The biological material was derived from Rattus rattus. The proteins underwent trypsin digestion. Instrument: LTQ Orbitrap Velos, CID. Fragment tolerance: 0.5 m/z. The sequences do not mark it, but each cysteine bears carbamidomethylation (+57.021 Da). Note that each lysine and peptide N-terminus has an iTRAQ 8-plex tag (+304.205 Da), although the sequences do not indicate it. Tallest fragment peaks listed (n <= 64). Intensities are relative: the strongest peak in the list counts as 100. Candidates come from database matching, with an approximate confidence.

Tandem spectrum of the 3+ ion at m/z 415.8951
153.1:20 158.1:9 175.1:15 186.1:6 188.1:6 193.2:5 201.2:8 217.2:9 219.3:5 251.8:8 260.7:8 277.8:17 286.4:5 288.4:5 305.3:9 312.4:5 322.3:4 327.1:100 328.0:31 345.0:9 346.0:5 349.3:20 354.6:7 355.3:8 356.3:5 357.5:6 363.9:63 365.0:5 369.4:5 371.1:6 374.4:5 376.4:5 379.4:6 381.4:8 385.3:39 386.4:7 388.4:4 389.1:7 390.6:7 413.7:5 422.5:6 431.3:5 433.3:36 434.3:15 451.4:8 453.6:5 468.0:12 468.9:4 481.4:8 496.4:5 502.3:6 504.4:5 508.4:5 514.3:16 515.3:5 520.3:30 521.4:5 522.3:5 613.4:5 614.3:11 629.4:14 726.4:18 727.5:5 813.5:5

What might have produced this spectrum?
QSPDEPLR (99%)

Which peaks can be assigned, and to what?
{"y6^2": 363.9, "y3": 385.3, "b1": 433.3, "b2": 520.3, "y6": 726.4, "y4": 514.3, "y1": 175.1, "y5": 629.4, "b1^2": 217.2, "y1-NH3": 158.1, "y3+i": 386.4, "b2-H2O": 502.3, "y6+i": 727.5, "b5^2": 431.3, "y7": 813.5, "b2+i": 521.4, "y4+i": 515.3}

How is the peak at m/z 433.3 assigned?
Ion b1 is the peak at m/z 433.3: the first residue (Q), charge 1+.

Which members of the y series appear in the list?
y1, y3, y4, y5, y6 and y7.

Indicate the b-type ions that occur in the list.
b1, b2 and b5.

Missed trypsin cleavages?
None.